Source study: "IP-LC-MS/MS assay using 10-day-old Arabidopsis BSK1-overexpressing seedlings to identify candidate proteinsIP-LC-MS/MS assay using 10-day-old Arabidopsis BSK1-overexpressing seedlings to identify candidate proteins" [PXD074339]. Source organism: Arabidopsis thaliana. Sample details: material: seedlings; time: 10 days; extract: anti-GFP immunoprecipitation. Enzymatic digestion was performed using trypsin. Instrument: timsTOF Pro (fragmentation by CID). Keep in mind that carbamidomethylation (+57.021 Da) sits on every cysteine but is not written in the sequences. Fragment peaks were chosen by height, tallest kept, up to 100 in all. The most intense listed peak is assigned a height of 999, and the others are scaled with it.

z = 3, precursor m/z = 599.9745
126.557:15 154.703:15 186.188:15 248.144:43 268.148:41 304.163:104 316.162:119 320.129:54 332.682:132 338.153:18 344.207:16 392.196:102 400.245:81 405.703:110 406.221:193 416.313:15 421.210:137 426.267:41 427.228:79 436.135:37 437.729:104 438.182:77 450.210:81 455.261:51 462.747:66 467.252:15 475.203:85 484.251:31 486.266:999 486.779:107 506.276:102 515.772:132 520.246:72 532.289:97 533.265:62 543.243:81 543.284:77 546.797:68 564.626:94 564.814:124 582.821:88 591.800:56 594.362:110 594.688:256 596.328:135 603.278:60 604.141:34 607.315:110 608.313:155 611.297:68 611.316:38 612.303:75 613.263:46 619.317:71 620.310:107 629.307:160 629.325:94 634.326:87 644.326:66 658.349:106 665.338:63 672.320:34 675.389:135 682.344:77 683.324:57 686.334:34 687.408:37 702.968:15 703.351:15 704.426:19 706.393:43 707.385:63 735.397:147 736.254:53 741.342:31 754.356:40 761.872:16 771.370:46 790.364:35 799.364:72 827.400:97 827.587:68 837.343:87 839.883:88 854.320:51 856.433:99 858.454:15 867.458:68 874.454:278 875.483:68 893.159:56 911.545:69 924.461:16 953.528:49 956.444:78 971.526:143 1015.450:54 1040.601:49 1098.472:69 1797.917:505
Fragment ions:
- 874.454: y8
- 437.729: y8(2+)
- 971.526: y9
- 486.266: y9(2+)
- 629.307: b5
- 827.400: b7
- 924.461: b8
- 856.433: y8-H2O
- 320.129: b3-H2O
- 611.297: b5-H2O
- 1797.917: p
- 421.210: int(EKY)
Top candidate: HAEKYPTPPAVCSGKR (prob. 0.60)
Neutral mass: 1796.902 Da